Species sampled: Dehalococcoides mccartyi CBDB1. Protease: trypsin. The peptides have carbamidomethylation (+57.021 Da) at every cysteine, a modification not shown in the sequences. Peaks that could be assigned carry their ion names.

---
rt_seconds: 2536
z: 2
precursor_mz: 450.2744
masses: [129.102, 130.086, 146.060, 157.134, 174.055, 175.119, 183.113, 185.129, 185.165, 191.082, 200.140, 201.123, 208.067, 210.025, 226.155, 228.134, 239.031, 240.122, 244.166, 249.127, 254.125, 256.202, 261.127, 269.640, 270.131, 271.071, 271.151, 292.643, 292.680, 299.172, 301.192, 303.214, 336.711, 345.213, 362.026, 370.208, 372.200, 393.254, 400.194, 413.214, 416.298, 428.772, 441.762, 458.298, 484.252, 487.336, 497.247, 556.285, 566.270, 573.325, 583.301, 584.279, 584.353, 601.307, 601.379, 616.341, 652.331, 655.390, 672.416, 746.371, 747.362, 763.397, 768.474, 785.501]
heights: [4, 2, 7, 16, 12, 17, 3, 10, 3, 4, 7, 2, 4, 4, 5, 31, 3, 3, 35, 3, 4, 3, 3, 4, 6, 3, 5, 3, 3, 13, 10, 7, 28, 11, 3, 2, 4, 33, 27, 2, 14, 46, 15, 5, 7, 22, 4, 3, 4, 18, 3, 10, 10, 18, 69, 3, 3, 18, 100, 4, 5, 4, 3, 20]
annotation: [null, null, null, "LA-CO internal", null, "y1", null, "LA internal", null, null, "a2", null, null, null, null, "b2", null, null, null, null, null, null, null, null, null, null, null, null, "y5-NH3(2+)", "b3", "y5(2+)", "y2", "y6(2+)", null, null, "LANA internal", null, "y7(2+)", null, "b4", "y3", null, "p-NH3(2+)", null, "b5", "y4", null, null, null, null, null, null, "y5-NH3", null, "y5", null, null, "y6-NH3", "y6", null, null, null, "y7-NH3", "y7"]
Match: [Carbamyl]-ALANAIKR [highly likely, 90%]
Modified residues: carbamylation on the N-terminus
Molecular formula: C38H70N14O11
Theoretical neutral mass: 898.5348 Da
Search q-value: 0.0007
Source protein: Small ribosomal subunit protein bS18 (rpsR, Q3ZY14)
Position in protein: 68-75
Measured neutral mass: 898.534 Da